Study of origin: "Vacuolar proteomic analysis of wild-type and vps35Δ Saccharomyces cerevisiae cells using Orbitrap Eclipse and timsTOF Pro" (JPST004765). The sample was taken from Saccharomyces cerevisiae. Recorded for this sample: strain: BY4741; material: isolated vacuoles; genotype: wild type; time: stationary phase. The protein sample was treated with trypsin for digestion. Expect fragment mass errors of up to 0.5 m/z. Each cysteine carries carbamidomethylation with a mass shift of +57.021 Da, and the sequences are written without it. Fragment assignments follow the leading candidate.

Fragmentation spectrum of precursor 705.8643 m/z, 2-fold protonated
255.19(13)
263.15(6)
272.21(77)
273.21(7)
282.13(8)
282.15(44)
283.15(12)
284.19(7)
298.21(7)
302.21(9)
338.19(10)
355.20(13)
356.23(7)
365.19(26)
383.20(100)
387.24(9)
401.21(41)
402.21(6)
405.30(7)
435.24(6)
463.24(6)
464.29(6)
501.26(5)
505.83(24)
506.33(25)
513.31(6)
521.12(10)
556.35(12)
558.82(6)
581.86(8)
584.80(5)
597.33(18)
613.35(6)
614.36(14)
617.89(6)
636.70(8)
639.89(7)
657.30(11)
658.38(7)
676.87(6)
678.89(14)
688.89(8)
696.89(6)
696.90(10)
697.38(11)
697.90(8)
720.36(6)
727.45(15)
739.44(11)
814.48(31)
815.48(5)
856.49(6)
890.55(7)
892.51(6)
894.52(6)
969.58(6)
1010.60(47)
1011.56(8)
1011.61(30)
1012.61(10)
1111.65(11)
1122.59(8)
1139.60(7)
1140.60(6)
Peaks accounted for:
mz,ion
272.21,y2+
387.24,y3+
501.26,y4+
614.36,y5+
727.45,y6+
814.48,y7+
1010.60,y9+
505.83,y9++
1111.65,y10+
556.35,y10++
401.21,b4+
597.33,b6+
1139.60,b11+
255.19,y2-NH3+
355.20,y6-H2O++
282.15,b3-H2O+
383.20,b4-H2O+
892.51,b9-H2O+
1122.59,b11-NH3+
696.90,parent-H2O++
402.21,b4+ M+1
815.48,y7+ M+1
1011.56,y9+ M+1
1140.60,b11+ M+1
Rank 1: DPSTPVSLINDPR
Conf.: 99%
Molecular formula: C60H99N17O22
Precursor error: -0.7 ppm
Matched intensity: 59%
Backbone bonds with an ion: 8 of 12
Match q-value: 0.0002
Taxon: Saccharomyces cerevisiae
Observed mass: 1409.714 Da
Cleavage: one end was not made by the enzyme
Order not fixed by the main ion series: D1-S3, P5-V6, P12-R13